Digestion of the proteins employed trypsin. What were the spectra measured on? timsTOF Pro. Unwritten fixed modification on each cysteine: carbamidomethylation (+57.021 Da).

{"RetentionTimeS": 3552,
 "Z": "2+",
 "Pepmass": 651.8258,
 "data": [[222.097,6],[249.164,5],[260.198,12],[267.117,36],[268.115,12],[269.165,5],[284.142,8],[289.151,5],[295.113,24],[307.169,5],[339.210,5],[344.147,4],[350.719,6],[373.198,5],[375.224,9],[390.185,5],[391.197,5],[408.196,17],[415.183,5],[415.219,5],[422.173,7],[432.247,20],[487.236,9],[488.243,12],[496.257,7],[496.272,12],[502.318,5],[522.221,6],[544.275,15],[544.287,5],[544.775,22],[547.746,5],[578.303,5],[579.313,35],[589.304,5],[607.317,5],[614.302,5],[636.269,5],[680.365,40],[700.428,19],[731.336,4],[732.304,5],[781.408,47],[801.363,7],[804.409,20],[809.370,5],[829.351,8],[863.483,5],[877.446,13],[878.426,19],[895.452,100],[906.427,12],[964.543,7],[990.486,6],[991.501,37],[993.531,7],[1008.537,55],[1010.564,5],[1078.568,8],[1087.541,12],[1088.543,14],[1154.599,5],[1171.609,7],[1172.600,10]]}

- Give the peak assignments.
  y2 +LK at 260.20, y3 +D at 375.22, y4 +G at 432.25, y5 +F at 579.31, y6 +T at 680.37, y7 +T at 781.41, y8 +N at 895.45, y9 +L at 1008.54, y10 +Y at 1171.61, b2 +MY at 295.11, b3 +L at 408.20, y4-NH3 at 415.22, y8-H2O at 877.45, y8-NH3 at 878.43, y9-NH3 at 991.50, y9-NH3++ at 496.26, b3-H2O at 390.19, a2 at 267.12, int(YLN) at 391.20

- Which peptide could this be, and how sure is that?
  MYLNTTFGDLK
Est. probability: 99%